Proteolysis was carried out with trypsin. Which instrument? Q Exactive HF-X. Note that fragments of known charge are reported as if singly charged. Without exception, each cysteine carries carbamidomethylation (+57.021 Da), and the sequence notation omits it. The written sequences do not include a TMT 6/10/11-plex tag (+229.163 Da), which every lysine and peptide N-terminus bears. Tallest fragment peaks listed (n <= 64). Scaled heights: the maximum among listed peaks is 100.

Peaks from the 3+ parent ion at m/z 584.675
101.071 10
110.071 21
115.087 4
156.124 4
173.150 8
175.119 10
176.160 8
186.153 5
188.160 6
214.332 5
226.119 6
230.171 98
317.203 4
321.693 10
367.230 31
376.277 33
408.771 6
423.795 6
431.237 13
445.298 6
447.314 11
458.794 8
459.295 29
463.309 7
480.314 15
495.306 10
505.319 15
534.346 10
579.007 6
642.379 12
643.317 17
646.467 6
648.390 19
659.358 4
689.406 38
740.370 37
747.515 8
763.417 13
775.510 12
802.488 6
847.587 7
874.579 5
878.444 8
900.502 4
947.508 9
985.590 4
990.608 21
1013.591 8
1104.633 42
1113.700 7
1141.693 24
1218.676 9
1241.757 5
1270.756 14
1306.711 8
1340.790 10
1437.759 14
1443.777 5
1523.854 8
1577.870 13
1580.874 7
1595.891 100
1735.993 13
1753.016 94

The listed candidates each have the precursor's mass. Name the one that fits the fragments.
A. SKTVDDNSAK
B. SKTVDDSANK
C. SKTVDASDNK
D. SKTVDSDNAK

The answer is SKTVDDNSAK, option A. Ion matches (b and y): 12 for A, 9 for B, 7 for C and 8 for D.

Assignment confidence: confident, 99%
Peak labels: cleaved tag (230.171); b1 (317.203); y1 (376.277); y2 (447.314); b5(2+) (495.306); y3 (534.346); prec-NH3(3+) (579.007); a2 (646.467); y4 (648.390); a3 (747.515); y5 (763.417); b3 (775.510); b4 (874.579); y6 (878.444); b6 (1104.633); b7 (1218.676)